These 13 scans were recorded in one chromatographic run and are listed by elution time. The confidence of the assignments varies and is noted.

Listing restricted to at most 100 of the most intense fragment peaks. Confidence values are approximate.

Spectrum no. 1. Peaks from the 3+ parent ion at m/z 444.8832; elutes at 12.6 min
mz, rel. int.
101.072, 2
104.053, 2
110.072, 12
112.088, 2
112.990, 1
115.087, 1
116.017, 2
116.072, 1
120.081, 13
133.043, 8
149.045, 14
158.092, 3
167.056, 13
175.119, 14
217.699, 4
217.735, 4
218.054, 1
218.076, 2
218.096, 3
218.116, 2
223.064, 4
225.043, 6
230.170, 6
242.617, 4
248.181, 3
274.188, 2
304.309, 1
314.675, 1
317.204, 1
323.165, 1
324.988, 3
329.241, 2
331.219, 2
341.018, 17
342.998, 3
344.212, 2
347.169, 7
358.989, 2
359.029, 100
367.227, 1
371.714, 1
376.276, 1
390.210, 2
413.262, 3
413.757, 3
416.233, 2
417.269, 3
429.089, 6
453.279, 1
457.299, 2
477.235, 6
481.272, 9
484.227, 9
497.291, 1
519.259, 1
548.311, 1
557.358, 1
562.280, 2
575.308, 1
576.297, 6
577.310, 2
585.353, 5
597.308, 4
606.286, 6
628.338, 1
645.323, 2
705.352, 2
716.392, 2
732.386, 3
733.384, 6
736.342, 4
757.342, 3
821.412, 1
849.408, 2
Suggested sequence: (tmt)-SC(cam)VC(cam)LHGDR
Probability correct: 99%
Peak identities: y1 (175.12) | y3 (347.17) | y4 (484.23) | y4++ (242.62) | y5 (597.31) | y6 (757.34) | b1 (317.20) | b2 (477.24) | b3 (576.30) | b4 (736.34) | b5 (849.41) | y1-NH3 (158.09) | a3 (548.31) | H immonium (110.07) | R-NH3 immonium (112.09) | C(cam) immonium (133.04) | cleaved tag (230.17)

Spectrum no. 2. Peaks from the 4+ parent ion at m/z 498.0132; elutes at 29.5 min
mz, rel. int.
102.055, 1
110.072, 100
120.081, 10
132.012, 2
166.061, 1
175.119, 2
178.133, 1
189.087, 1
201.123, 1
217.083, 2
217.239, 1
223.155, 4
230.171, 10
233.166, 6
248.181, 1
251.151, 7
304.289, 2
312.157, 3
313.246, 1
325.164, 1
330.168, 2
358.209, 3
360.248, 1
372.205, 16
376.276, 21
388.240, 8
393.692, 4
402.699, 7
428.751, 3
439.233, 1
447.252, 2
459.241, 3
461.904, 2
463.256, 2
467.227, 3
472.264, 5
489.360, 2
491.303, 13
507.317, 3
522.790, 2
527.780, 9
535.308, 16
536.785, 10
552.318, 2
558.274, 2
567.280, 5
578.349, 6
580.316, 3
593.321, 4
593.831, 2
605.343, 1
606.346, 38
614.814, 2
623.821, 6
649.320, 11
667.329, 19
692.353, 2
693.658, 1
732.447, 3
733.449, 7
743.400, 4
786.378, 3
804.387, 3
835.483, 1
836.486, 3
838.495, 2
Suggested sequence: (tmt)-GTFAHLSELH(ox)C(cam)DK(tmt)
Probability correct: 70%
Peak identities: y1 (376.28) | y2 (491.30) | y4 (804.39) | y4++ (402.70) | y5++ (459.24) | y7++ (567.28) | y8++ (623.82) | y9++ (692.35) | y9+++ (461.90) | b2 (388.24) | b3 (535.31) | b4 (606.35) | b5 (743.40) | b5++ (372.21) | b6++ (428.75) | b7++ (472.26) | b8++ (536.79) | b9++ (593.32) | y4-H2O (786.38) | y4-H2O++ (393.69) | y7-H2O++ (558.27) | y8-H2O++ (614.81) | b7-H2O++ (463.26) | b8-H2O++ (527.78) | a2 (360.25) | a3 (507.32) | a4 (578.35) | int. SE-CO (189.09) | int. LS (201.12) | int. SE (217.08) | int. HL-CO (223.16) | int. HL (251.15) | int. LSE-H2O (312.16) | int. LSE (330.17) | int. HLSE (467.23) | E immonium (102.06) | H immonium (110.07) | F immonium (120.08) | cleaved tag (230.17)

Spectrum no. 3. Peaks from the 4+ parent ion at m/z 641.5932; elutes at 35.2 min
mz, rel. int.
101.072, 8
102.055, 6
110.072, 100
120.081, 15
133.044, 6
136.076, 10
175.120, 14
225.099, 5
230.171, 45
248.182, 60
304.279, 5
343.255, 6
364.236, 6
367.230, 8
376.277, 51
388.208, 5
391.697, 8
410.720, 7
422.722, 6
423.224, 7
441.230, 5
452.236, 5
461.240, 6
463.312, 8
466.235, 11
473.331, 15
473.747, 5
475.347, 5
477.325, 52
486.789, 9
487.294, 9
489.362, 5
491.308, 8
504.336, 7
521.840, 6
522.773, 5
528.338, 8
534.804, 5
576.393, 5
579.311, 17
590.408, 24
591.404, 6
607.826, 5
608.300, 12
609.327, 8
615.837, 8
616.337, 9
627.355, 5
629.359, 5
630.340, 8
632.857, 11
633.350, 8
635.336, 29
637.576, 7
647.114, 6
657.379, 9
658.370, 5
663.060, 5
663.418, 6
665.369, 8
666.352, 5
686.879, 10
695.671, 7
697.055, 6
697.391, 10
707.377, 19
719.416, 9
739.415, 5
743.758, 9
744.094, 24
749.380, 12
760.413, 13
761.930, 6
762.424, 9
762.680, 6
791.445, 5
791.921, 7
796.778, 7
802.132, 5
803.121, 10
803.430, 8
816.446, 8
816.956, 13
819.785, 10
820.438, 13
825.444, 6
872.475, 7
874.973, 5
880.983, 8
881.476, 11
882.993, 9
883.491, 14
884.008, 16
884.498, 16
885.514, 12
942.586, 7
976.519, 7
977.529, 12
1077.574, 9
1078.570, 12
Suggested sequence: not identified

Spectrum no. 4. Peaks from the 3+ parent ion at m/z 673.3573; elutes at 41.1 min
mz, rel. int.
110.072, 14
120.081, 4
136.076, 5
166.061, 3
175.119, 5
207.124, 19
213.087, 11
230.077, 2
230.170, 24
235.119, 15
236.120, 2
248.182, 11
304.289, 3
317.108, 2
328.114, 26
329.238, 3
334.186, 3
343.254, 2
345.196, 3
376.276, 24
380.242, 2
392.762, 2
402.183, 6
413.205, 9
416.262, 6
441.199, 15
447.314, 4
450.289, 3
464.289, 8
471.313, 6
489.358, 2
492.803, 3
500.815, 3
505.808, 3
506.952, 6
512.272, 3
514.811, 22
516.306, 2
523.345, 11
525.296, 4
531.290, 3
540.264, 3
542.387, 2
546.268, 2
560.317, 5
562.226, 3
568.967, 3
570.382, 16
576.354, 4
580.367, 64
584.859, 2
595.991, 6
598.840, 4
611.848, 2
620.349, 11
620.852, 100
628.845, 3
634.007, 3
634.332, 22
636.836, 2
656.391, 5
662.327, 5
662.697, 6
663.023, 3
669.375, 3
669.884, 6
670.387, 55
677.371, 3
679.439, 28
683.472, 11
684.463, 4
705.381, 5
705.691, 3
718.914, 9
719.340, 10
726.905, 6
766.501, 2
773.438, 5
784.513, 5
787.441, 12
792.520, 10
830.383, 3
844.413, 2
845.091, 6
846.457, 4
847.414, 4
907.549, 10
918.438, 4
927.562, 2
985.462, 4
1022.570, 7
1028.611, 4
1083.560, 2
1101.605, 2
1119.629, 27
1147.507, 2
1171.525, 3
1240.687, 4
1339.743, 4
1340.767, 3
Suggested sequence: (tmt)-AIGVLTSGGDAQGMN(deam)AAVR
Probability correct: 90%
Peak identities: y1 (175.12) | y4 (416.26) | y5 (531.29) | y6 (662.33) | y7 (719.34) | y8 (847.41) | y9 (918.44) | y12 (1147.51) | b3 (471.31) | b4 (570.38) | b5 (683.47) | b6 (784.51) | y8-NH3 (830.38) | b6-H2O (766.50) | a4 (542.39) | cleaved tag (230.17)

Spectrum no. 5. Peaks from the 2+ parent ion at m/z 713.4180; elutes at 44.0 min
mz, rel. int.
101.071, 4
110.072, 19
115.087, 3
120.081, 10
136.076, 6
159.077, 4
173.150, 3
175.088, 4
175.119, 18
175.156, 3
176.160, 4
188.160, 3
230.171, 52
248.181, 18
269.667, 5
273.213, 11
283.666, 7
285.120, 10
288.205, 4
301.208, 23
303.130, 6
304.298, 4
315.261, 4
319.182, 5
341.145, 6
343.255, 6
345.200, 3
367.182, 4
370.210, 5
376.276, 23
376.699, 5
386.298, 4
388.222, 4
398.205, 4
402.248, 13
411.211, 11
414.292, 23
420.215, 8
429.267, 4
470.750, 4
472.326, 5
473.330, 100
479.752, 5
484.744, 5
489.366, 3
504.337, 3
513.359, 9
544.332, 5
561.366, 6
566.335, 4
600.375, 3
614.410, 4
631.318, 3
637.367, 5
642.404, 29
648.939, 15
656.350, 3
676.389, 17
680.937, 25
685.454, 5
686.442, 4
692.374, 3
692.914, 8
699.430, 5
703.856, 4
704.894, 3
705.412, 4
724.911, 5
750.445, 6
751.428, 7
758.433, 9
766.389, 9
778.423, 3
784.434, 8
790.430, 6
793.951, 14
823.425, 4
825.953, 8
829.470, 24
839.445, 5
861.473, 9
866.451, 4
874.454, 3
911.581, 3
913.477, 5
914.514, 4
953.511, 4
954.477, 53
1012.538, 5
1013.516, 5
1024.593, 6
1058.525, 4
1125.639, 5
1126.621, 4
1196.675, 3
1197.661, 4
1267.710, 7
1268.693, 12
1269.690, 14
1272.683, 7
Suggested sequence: (tmt)-ALVEGPLN(deam)NLR
Probability correct: 98%
Peak identities: y1 (175.12) | y2 (288.21) | y3 (402.25) | y7 (784.43) | y8 (913.48) | y9 (1012.54) | y10 (1125.64) | b1 (301.21) | b2 (414.29) | b3 (513.36) | b4 (642.40) | b5 (699.43) | b8 (1024.59) | a1 (273.21) | a2 (386.30) | a4 (614.41) | cleaved tag (230.17)

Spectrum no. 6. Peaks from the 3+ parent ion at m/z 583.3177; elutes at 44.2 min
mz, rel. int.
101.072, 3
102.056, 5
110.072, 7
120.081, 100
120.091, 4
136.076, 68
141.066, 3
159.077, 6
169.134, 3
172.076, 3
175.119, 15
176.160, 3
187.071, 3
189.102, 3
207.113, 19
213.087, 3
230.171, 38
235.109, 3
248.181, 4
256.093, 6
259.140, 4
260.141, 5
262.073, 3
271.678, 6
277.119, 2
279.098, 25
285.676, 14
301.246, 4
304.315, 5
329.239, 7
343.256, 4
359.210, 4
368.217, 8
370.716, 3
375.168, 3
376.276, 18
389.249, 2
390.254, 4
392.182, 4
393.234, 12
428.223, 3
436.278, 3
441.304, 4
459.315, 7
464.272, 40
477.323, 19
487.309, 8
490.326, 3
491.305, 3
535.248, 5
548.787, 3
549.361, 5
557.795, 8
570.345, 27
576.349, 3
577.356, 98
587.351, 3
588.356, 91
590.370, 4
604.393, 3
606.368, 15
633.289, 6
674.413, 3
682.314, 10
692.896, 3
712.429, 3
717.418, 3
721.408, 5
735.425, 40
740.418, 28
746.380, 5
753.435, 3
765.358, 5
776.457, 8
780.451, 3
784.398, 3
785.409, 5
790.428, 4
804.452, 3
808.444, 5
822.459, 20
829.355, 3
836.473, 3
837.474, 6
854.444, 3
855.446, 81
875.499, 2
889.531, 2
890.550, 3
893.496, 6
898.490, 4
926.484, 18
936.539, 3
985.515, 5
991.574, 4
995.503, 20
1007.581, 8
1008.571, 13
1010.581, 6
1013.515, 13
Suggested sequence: (tmt)-YALYDASFE(-h2o)TK(tmt)
Probability correct: 45%
Next best: (tmt)-YALYDASFET(-h2o)K(tmt) 40%
Peak identities (top candidate): y1 (376.28) | y2 (477.32) | y3 (588.36) | y4 (735.43) | y4++ (368.22) | y5 (822.46) | y6 (893.50) | b1 (393.23) | b2 (464.27) | b3 (577.36) | b4 (740.42) | b5 (855.45) | b6 (926.48) | b7 (1013.52) | y2-H2O (459.32) | y3-H2O (570.35) | y3-H2O++ (285.68) | y4-H2O (717.42) | y4-H2O++ (359.21) | y5-H2O (804.45) | b7-H2O (995.50) | a2 (436.28) | a3 (549.36) | a4 (712.43) | a6 (898.49) | a7 (985.52) | int. AS-H2O (141.07) | int. AS (159.08) | int. DA (187.07) | int. SF-CO (207.11) | int. E(-h2o)T (213.09) | int. SF (235.11) | int. YD (279.10) | int. LYD (392.18) | F immonium (120.08) | Y immonium (136.08) | cleaved tag (230.17)

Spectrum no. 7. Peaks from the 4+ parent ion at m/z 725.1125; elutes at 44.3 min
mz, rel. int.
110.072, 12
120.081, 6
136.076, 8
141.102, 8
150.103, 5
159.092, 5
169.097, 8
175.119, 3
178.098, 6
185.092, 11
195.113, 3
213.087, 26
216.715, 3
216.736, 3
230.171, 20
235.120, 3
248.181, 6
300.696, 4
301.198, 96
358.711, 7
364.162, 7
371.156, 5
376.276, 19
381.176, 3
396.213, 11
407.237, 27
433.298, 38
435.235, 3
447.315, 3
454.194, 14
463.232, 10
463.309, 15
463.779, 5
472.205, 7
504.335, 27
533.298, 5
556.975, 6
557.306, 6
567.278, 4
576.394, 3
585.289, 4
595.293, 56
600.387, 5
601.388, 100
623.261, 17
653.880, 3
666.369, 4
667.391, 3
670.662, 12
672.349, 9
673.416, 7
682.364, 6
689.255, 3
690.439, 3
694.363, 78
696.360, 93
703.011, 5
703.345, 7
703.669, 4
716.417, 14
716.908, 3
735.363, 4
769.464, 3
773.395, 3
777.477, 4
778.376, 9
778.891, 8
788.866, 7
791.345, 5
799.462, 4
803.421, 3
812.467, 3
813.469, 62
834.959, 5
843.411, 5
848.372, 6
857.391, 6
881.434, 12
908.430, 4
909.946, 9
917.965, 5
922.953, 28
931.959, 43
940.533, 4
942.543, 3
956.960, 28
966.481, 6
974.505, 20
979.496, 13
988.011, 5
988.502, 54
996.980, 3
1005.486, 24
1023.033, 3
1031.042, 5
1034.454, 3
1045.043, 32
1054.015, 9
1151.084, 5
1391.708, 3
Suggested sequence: (tmt)-SYDVPPPPMEPDHPFYSNISK(tmt) plus a sodium ion in place of a proton (+21.982 Da), site not determined
Probability correct: 90%
Peak identities: y1 (376.28) | y2 (463.31) | y3 (576.39) | y4 (690.44) | y5 (777.48) | y6 (940.53) | y13++ (908.43) | y14++ (956.96) | y15++ (1005.49) | y15+++ (670.66) | y16++ (1054.02) | y16+++ (703.01) | y17+++ (735.36) | b3 (595.29) | b4 (694.36) | b13++ (857.39) | y4-NH3 (673.42) | y15-NH3++ (996.98) | a4 (666.37) | prec+++ (966.48) | int. PPMEPD(na) (689.26) | H immonium (110.07) | F immonium (120.08) | Y immonium (136.08) | cleaved tag (230.17) | y16+++ isotope (703.35)

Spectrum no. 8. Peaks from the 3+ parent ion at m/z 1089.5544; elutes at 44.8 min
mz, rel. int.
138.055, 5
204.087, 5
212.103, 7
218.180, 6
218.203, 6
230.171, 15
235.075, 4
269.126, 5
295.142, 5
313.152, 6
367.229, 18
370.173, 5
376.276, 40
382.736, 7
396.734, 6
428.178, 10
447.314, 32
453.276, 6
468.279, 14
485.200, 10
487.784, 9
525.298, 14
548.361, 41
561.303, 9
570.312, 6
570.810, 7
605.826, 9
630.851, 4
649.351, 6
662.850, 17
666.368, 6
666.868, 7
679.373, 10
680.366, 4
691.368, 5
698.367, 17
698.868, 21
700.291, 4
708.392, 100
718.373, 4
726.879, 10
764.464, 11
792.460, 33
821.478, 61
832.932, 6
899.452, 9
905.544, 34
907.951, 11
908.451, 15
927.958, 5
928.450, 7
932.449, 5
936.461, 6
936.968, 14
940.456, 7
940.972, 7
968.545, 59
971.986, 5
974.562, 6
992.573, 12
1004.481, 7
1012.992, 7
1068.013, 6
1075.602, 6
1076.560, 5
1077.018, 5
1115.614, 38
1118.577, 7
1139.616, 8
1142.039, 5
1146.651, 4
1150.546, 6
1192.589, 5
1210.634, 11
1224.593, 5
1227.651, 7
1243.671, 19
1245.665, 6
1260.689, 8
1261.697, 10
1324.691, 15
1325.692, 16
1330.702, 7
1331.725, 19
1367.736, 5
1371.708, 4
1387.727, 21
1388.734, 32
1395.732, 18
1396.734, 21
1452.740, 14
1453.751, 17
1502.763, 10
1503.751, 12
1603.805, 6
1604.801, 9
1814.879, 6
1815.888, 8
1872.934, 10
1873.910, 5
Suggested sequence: (tmt)-HTGPGILSM(ox)ANAGPNTN(deam)GSQFFIC(cam)TAK(tmt)
Probability correct: 98%
Peak identities: y1 (376.28) | y2 (447.31) | y3 (548.36) | y4 (708.39) | y5 (821.48) | y6 (968.55) | y7 (1115.61) | y8 (1243.67) | y9 (1330.70) | y10 (1387.73) | y11 (1502.76) | y12 (1603.81) | y14 (1814.88) | y14++ (907.95) | y15++ (936.46) | y16++ (971.99) | b1 (367.23) | b2 (468.28) | b3 (525.30) | b5 (679.37) | b6 (792.46) | b6++ (396.73) | b7 (905.54) | b7++ (453.28) | b8 (992.57) | b9 (1139.62) | b9++ (570.31) | b10 (1210.63) | b10++ (605.83) | b11 (1324.69) | b11++ (662.85) | b12 (1395.73) | b12++ (698.37) | b13 (1452.74) | b13++ (726.88) | b17++ (940.46) | y4-NH3 (691.37) | y15-NH3++ (927.96) | b8-H2O (974.56) | b8-H2O++ (487.78) | b9-H2O++ (561.30) | b10-CH4SO (1146.65) | b11-CH4SO (1260.69) | b12-CH4SO (1331.73) | b13-NH3++ (718.37) | b18-CH4SO (1872.93) | b20-NH3++ (1068.01) | a6 (764.46) | a12 (1367.74) | int. PN (212.10) | int. SM(ox) (235.08) | int. GPN (269.13) | int. PNT-H2O (295.14) | int. PNT (313.15) | int. GPNT (370.17) | int. PNTN(deam) (428.18) | int. PNTN(deam)G (485.20) | cleaved tag (230.17) | b9++ isotope (570.81) | b12++ isotope (698.87) | y14++ isotope (908.45) | y15++ isotope (936.97) | b11-CH4SO isotope (1261.70) | b11 isotope (1325.69) | y10 isotope (1388.73) | b12 isotope (1396.73) | b13 isotope (1453.75) | y12 isotope (1604.80) | y14 isotope (1815.89)

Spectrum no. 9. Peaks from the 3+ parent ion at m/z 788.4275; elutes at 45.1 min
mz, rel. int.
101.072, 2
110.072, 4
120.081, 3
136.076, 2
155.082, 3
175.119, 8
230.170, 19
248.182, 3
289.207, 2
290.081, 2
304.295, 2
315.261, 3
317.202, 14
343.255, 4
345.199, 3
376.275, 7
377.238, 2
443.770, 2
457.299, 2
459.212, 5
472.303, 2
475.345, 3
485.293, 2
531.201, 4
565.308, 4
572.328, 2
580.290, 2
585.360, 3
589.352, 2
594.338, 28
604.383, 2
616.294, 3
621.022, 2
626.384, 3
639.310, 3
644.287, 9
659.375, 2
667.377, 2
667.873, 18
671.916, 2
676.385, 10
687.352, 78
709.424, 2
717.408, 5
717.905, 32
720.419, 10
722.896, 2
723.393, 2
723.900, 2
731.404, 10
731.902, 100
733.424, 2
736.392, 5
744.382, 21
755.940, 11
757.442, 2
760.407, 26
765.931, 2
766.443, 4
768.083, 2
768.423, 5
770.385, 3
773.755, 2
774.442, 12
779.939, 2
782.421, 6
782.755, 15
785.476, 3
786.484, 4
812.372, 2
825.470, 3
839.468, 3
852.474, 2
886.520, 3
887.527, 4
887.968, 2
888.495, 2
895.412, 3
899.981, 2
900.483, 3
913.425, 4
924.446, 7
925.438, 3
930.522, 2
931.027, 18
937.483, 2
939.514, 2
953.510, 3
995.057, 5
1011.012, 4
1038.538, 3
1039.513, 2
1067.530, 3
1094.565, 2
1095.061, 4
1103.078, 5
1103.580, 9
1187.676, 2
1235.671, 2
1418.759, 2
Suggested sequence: (tmt)-IFVGGIK(tmt)EDTEEYNLR plus a sodium ion in place of a proton (+21.982 Da), site not determined
Probability correct: 40%
Peak identities: y1 (175.12) | y4 (565.31) | y7 (924.45) | y14++ (937.48) | y15++ (1011.01) | b1 (343.26) | b9++ (720.42) | b12++ (899.98) | b14++ (1038.54) | a1 (315.26) | prec-H2O+++ (782.42) | prec-NH3+++ (782.76) | F immonium (120.08) | Y immonium (136.08) | cleaved tag (230.17) | b12++ isotope (900.48)

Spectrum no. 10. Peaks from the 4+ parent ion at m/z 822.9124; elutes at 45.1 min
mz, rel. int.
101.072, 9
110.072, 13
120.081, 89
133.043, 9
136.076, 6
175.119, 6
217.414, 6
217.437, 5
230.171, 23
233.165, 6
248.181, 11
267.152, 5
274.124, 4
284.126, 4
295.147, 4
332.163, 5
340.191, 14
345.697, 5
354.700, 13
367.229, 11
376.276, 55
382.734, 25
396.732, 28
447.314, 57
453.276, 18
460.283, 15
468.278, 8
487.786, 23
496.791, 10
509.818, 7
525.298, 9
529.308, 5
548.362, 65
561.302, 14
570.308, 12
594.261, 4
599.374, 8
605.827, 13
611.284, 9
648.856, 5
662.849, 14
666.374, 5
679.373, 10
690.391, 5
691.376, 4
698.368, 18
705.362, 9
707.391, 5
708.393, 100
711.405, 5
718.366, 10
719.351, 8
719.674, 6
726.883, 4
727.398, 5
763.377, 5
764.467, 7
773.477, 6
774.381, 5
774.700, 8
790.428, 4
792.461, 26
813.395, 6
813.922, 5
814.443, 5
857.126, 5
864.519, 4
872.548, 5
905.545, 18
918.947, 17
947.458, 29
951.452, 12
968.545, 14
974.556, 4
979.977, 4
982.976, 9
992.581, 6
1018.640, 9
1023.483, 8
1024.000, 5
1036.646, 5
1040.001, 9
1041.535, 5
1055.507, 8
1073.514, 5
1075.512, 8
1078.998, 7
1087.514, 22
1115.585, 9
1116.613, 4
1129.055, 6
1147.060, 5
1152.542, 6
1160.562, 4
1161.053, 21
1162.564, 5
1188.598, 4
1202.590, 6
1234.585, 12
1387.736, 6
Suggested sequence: (tmt)-HTGPGLLSM(ox)ANC(triox)GQNTNSSQFFITLK(tmt)
Probability correct: 30%
Peak identities: y1 (376.28) | y10++ (707.39) | y15++ (982.98) | y16++ (1040.00) | y17++ (1075.51) | b1 (367.23) | b2 (468.28) | b3 (525.30) | b5 (679.37) | b5++ (340.19) | b6 (792.46) | b6++ (396.73) | b7 (905.55) | b7++ (453.28) | b8 (992.58) | b8++ (496.79) | b9++ (570.31) | b10++ (605.83) | b11++ (662.85) | b8-H2O (974.56) | b8-H2O++ (487.79) | b9-H2O++ (561.30) | a6 (764.47) | Q immonium (101.07) | H immonium (110.07) | F immonium (120.08) | cleaved tag (230.17)

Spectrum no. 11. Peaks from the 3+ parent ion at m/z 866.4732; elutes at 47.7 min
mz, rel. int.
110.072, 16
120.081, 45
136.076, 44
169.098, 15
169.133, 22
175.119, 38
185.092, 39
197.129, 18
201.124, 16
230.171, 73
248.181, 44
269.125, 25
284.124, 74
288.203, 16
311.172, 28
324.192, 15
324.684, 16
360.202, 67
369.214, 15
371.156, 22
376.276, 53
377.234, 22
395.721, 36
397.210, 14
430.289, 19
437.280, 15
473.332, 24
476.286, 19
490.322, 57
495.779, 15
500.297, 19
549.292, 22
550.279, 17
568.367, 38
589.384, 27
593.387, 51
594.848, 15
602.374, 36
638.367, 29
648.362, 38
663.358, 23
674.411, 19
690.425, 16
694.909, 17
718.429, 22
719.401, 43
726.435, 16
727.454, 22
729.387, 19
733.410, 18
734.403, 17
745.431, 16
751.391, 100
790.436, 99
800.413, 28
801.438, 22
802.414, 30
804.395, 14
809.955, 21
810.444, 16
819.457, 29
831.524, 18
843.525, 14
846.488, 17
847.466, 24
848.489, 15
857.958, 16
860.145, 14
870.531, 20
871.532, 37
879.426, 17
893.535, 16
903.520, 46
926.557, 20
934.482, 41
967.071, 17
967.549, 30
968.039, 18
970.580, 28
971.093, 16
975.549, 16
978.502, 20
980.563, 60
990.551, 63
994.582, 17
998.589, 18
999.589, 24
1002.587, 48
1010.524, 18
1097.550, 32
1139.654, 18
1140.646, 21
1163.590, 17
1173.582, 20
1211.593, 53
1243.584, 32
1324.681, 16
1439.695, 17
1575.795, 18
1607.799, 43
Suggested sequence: (tmt)-K(tmt)EEITESLTEVTDIGFGNR as its M+1 isotope
Probability correct: 85%
Peak identities: y1 (175.12) | y5 (550.28) | y6 (663.36) | y8 (879.43) | y9 (978.50) | b6++ (594.85) | b7++ (638.37) | b8++ (694.91) | b9++ (745.43) | b10++ (809.96) | b10-NH3++ (801.44) | prec-H2O+++ (860.15) | F immonium (120.08) | cleaved tag (230.17)

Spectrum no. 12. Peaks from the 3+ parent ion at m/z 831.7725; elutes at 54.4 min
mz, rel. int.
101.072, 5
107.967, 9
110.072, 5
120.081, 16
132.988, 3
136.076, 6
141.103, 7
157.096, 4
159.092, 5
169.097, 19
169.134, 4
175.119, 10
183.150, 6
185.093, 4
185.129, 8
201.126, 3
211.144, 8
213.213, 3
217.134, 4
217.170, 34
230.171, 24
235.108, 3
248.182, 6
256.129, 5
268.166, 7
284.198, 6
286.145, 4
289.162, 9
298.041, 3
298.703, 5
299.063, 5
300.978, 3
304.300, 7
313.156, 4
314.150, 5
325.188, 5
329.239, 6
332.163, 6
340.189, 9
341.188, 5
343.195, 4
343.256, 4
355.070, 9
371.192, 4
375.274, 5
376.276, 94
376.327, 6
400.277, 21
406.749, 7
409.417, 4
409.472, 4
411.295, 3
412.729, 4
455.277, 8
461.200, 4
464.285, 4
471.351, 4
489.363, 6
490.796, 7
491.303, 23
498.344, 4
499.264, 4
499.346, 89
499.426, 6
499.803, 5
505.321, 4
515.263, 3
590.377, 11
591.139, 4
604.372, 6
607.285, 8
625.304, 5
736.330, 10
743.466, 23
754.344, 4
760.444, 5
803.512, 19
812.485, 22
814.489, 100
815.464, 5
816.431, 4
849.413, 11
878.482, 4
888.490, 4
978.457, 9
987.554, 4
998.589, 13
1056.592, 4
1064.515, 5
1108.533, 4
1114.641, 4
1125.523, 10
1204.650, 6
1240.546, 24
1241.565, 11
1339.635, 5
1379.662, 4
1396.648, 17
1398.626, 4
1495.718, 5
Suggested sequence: not identified

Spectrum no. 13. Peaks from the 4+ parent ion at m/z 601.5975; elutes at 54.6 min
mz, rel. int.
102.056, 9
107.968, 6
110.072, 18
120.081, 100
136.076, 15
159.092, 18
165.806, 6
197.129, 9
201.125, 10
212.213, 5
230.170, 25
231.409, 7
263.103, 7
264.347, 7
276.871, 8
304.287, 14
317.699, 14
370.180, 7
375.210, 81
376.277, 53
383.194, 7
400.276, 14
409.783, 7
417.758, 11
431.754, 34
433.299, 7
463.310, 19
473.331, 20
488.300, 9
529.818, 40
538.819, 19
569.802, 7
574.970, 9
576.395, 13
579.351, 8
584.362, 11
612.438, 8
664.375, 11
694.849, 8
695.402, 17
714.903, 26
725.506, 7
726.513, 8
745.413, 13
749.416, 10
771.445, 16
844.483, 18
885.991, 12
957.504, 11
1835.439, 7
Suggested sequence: (tmt)-LGPHDLITVVDAITFSPK(tmt) plus a sodium ion in place of a proton (+21.982 Da), site not determined
Probability correct: 40%
Peak identities: y1 (376.28) | y2 (473.33) | y10++ (664.38) | y11++ (714.90) | y12++ (771.45) | b2 (400.28) | b4++ (317.70) | b5 (749.42) | b5++ (375.21) | b6++ (431.75) | b7++ (488.30) | b8++ (538.82) | b6-H2O (844.48) | b8-H2O++ (529.82) | b9-H2O++ (579.35) | int. TV (201.13) | H immonium (110.07) | F immonium (120.08) | cleaved tag (230.17)

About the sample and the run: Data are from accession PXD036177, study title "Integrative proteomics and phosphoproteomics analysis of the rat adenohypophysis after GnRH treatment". This sample is of Rattus norvegicus origin. Sample conditions: material: adenohypophysis; multiplexed conditions: negative control and GnRH (gonadorelin) treated. Proteolysis was carried out with trypsin. Instrument: Q Exactive HF; fragmentation: HCD.